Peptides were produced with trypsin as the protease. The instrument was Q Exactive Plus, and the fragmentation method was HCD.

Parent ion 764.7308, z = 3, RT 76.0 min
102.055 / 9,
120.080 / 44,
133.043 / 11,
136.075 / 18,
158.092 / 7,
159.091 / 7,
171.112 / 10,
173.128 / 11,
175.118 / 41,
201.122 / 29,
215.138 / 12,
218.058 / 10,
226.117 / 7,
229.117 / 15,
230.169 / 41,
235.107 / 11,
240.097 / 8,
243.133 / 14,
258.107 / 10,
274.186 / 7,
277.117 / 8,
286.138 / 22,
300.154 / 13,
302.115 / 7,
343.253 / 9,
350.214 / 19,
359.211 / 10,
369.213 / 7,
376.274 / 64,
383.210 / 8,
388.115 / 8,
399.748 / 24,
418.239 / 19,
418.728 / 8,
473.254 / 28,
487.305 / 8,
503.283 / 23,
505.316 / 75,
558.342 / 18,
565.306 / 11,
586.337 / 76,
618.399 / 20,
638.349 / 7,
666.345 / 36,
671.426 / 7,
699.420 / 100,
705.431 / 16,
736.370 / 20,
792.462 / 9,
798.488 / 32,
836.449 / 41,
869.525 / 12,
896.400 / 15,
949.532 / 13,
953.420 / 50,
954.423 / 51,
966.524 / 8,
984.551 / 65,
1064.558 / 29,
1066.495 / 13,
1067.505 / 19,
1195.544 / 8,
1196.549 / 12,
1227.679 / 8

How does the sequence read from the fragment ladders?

The precursor is at m/z 764.7308, its charge is 3+, and its neutral mass is 2291.171 Da.

With water plus a proton (19.018) as the starting point, the y ladder from the C-terminus reads:
y1 175.118: +156.100 = R
y2 274.186: +99.068 = V
y4 418.239: +144.053 = a gap (could be G + S, in either order)
y5 565.306: +147.067 = F
y7 736.370: +171.064 = a gap (could be G + N, in either order)
y8 896.400: +160.030 = C(+57.02)
y9 953.420: +57.020 = G
y10 1066.495: +113.075 = L/I
y11 1195.544: +129.049 = E
Mass difference, last y ion to MH+: 1096.63 = residues not identified by this step

b-ion ladder, read starting at the N-terminus, from a single proton (1.007):
b1 359.211: +358.204 = E with the terminal +229.16
b2 473.254: +114.043 = N
b3 586.337: +113.083 = L/I
b4 699.420: +113.083 = L/I
b5 798.488: +99.068 = V
b6 869.525: +71.037 = A
b7 984.551: +115.026 = D

Given the precursor mass, the b ion at 984.551 and the y ion at 1195.544 break bonds that are 113.09 apart: L/I

Sequence with mass gaps: [+229.1629]-ENLLVADLELGC[+57.0215][171.064]F[144.053]VR. Each L may be isoleucine.

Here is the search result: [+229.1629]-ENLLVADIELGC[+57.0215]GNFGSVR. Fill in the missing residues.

171.064 = GN (calculated 171.064)
144.053 = GS (calculated 144.053)
Calculated mass 2291.178 Da; observed 2291.171 Da.

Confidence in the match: high
Peak labels: imm(E) at 102.055 | imm(F) at 120.080 | imm(C(cam)) at 133.043 | y1-17 at 158.092 | internal VA at 171.112 | y1 at 175.118 | internal DI-28 at 201.122 | internal IE-28 at 215.138 | internal GC[+57.0215] at 218.058 | internal DI at 229.117 | whole tag at 230.169 | internal IE at 243.133 | y2 at 274.186 | internal VAD at 286.138 | internal ADI at 300.154 | b1 at 359.211 | y4 at 418.239 | b2 at 473.254 | a3 at 558.342 | y5 at 565.306 | b3 at 586.337 | a4 at 671.426 | b4 at 699.420 | y7 at 736.370 | b5 at 798.488 | b6 at 869.525 | y8 at 896.400 | y9 at 953.420 | y9 isotope at 954.423 | b7 at 984.551 | y10 at 1066.495 | y11 at 1195.544